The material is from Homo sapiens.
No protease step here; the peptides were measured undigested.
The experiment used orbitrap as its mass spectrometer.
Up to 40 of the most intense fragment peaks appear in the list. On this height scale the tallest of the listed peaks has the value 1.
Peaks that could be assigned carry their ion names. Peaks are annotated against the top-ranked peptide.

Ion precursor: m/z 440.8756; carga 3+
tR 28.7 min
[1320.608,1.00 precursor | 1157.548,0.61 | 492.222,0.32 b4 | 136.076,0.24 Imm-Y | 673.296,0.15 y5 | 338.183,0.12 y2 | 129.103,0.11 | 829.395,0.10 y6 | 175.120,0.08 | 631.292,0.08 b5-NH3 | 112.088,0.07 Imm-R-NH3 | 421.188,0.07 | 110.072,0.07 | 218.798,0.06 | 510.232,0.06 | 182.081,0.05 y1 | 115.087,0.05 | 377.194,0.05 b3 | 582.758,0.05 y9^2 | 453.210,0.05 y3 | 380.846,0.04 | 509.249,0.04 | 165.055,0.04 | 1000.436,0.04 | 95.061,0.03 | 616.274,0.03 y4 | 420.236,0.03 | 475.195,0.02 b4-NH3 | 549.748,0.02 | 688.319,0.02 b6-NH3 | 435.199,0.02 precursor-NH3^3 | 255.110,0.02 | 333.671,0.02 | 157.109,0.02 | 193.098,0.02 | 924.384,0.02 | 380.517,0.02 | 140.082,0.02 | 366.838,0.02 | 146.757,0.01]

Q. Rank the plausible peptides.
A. RGYDRGYDRY (99%)

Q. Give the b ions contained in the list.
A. b3 and b4.

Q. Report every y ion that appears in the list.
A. y1, y2, y3, y4, y5, y6 and y9.

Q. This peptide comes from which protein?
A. Transformer-2 protein homolog alpha (TRA2A, Q13595), residues 240 to 249.

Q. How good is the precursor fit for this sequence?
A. Expected m/z 440.8742; deviation +3.2 ppm.